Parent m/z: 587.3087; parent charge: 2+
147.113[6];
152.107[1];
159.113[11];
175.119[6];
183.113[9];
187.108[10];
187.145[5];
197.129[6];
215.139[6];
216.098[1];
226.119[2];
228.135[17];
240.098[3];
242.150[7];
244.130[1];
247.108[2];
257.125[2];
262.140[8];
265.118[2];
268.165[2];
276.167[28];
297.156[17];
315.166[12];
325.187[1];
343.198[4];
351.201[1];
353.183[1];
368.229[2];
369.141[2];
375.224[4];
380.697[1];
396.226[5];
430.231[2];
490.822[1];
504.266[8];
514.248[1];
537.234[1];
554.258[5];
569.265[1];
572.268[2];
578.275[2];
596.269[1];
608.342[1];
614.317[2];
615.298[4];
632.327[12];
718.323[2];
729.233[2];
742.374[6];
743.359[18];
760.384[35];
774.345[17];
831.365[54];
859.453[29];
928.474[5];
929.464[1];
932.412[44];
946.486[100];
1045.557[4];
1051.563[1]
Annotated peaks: 147.113 y1, 262.140 y2, 375.224 y3, 504.266 y4, 632.327 y5, 760.384 y6, 380.697 y6 2+, 859.453 y7, 430.231 y7 2+, 946.486 y8, 1045.557 y9, 228.135 b3, 315.166 b4, 244.130 y2-H2O, 614.317 y5-H2O, 615.298 y5-NH3, 742.374 y6-H2O, 743.359 y6-NH3, 928.474 y8-H2O, 929.464 y8-NH3, 297.156 b4-H2O, 396.226 b5-H2O, 159.113 internal-VS-CO, 187.108 internal-VS, 257.125 internal-QQ
Candidate: GAVSVQQELDK (0.99)
Mods: none | Monoisotopic mass: 1172.6037 Da | Precursor error: -0.7 ppm | Bonds covered: 9 of 10 | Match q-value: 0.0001 | Protein: Methionine aminopeptidase 2 (Metap2, M0QW48) | Precursor neutral mass: 1172.603 Da

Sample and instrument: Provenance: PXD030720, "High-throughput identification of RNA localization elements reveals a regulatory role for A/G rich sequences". The sample originates from Mus musculus. The sample: material: RNA pull-down eluate from differentiated neuronal cell lysate; extract: desthiobiotinylated RNA affinity purification. Proteins were subjected to digestion with trypsin. Data acquired on Q Exactive HF. Where isotope peaks gave a fragment's charge, it was converted to its singly charged m/z.